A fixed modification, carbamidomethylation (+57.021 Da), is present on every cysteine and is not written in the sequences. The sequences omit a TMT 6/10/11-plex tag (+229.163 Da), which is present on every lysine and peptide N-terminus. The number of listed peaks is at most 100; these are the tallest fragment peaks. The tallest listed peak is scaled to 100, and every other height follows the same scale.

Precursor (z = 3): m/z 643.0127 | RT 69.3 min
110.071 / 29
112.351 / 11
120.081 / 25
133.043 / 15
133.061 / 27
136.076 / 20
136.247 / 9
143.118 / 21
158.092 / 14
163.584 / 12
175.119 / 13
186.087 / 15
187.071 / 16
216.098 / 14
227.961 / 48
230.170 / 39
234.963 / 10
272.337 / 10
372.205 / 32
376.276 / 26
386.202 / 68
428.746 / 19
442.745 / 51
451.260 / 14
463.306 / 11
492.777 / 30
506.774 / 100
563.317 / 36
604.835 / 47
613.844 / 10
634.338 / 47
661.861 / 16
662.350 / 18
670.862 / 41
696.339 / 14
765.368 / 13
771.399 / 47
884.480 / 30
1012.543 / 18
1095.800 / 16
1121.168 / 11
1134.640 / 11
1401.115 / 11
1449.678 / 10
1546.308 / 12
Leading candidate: FEQHIQELQEQIR (very likely)
Molecular formula: C82[13C]4H136N23[15N]O26
Monoisotopic mass: 1926.0162 Da
Precursor mass error: +0.0 ppm
Cleavages seen: 5 of 12
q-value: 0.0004
Fragment ions:
ion	m/z
b6++	506.774
b4++	386.202
b5++	442.745
b4	771.399
b3	634.338
intact tag	230.170
b5	884.480
imm. H	110.071
imm. F	120.081
b6	1012.543
y1-NH3	158.092
y1	175.119

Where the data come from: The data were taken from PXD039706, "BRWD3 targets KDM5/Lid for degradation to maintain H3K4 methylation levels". The sample material stems from Drosophila melanogaster. Sample details: material: embryos; time: 18-24 h after egg laying; extract: anti-HA immunoprecipitation; mixed conditions: BRWD3-HA IP and Oregon-R control IP, 3 replicates each. The sample was digested using trypsin. MS/MS on Orbitrap Fusion, fragmentation by HCD.